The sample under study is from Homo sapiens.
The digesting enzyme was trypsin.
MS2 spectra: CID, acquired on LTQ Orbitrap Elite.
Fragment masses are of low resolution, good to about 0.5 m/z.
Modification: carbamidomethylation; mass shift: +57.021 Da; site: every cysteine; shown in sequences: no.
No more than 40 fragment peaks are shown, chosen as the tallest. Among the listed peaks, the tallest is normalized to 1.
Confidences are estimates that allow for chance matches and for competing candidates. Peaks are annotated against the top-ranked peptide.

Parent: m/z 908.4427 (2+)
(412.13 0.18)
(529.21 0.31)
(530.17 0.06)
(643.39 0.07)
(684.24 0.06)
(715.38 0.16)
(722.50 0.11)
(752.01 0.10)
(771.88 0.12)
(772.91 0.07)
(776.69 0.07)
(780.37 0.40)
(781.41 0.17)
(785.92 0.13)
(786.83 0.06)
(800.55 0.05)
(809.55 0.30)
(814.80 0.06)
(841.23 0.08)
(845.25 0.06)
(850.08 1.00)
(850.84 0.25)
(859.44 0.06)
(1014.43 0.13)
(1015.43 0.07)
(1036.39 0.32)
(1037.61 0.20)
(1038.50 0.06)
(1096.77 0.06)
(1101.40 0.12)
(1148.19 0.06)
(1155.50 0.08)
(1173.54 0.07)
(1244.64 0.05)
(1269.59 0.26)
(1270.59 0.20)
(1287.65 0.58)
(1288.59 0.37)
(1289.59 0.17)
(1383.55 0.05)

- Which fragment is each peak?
  529.21 -> y4+ | 715.38 -> y5+ +W | 1036.39 -> y8+ +PHS | 1173.54 -> y9+ +H | 1244.64 -> y10+ +A | 809.55 -> y14++ | 643.39 -> b7+ | 780.37 -> b8+ +H | 1014.43 -> b10+ +PH | 1101.40 -> b11+ +S | 1287.65 -> b12+ +W | 785.92 -> b14++ +PW | 1155.50 -> y9-H2O+ | 771.88 -> y13-H2O++ | 859.44 -> b9-H2O+ | 1269.59 -> b12-H2O+ | 850.08 -> b15++ or y15-H2O++ | 530.17 -> y4+ isotope | 781.41 -> b8+ isotope | 1015.43 -> b10+ isotope | 1270.59 -> b12-H2O+ isotope | 1288.59 -> b12+ isotope

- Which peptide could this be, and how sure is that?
  VVGGCVAHPHSWPWQV
Confidence in the match: 99%

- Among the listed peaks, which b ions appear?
  b7, b8, b10, b11, b12 and b14.